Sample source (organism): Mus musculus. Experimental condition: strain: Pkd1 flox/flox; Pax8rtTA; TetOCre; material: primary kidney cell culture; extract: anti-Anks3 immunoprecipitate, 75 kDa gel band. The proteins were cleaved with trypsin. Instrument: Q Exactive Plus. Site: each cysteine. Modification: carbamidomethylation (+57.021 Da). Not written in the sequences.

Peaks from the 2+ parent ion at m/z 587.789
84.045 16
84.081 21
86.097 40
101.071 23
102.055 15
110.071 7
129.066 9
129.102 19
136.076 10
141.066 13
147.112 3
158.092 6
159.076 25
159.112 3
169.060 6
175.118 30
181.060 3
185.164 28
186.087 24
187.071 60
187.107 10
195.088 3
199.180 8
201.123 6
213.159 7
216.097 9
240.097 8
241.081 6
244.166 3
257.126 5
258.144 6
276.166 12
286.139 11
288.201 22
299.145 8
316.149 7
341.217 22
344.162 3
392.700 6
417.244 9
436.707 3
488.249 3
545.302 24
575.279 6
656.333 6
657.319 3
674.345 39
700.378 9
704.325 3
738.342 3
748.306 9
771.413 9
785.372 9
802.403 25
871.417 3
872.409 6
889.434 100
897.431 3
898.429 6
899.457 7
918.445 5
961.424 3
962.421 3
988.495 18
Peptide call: GQ(deam)VSQEQELR
Probability correct: 0.98
Theoretical neutral mass: 1173.5626 Da
Bonds covered: 8 of 9
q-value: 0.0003
From protein: Ankyrin repeat and SAM domain-containing protein 3 (Anks3, Q9CZK6)
Position in protein: 526-535
Species: Mus musculus
Precursor neutral mass: 1173.563 Da
Ions assigned:
175.118 → y1+
288.201 → y2+
417.244 → y3+
545.302 → y4+
674.345 → y5+
802.403 → y6+
889.434 → y7+
988.495 → y8+
187.071 → b2+
286.139 → b3+
158.092 → y1-NH3+
656.333 → y5-H2O+
657.319 → y5-NH3+
785.372 → y6-NH3+
392.700 → y6-H2O++
871.417 → y7-H2O+
872.409 → y7-NH3+
436.707 → y7-NH3++
169.060 → b2-H2O+
159.076 → a2+
258.144 → a3+
159.112 → int. VS-CO
187.107 → int. VS
216.097 → int. SQ
316.149 → int. Q(deam)VS
84.045 → E-H2O immonium
86.097 → L/I immonium
101.071 → Q immonium
102.055 → E immonium